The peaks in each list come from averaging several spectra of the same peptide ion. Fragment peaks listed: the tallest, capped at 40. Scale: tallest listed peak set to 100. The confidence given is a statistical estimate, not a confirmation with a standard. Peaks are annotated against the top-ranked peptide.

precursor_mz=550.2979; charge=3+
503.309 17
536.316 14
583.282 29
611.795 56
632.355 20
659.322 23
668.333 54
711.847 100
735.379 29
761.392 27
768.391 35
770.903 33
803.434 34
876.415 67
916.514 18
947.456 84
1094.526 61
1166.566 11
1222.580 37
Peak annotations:
503.309: y(4)
632.355: y(5) +E
761.392: y(6) +E
876.415: y(7) +D
947.456: y(8) +A
1094.526: y(9) +F
583.282: y(10)^2+ +A
1222.580: y(11) +G
611.795: y(11)^2+
668.333: y(12)^2+ +L
711.847: y(13)^2+ +S
768.391: y(14)^2+ +L
659.322: y(12)-18^2+
Possible peptides:
1. ILSLGAFADEEEVKK [0.99]
Modifications: none
Formula: C74H121N17O25
Calculated mass: 1647.8720 Da
Share of listed intensity explained: 82%
Backbone bonds with an ion: 11 of 14

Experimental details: Organism of origin: Zea mays. The peptide ions were fragmented by CID.